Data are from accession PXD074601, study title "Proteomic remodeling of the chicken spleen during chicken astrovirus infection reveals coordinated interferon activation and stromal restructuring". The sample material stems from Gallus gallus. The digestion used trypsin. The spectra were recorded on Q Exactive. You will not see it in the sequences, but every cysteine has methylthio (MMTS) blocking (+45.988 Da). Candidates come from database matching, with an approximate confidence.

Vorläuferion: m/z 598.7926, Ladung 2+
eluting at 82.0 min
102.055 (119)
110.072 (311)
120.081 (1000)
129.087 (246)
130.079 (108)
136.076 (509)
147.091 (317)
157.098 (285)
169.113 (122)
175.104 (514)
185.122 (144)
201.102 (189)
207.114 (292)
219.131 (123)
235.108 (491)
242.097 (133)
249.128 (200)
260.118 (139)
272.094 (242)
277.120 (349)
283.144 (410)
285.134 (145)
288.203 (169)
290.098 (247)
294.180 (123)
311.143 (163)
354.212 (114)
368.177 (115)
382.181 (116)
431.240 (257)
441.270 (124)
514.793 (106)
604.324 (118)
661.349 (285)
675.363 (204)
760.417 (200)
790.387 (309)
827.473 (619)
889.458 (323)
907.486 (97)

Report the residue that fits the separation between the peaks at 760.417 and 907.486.
Subtraction gives 147.069, which matches the residue mass of phenylalanine (F) (147.068).

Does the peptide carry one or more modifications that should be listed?
No reportable modification.

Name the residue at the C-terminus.
K (lysine).

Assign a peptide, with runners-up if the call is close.
SSDFVMVHFK
Match confidence: 0.99
Runners-up: none close

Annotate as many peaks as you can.
120.081  imm F
110.072  imm H
661.349  y5
431.240  y3
290.098  b3
760.417  y6
294.180  y2
368.177  MVH internal
907.486  y7

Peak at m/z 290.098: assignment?
The peak at m/z 290.098 is b3: the first 3 residues (SSD), charge 1+.

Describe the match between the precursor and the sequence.
The error is +0.9 ppm, given a calculated m/z of 598.7921.

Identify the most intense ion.
m/z 120.081 = imm F; the immonium ion of phenylalanine.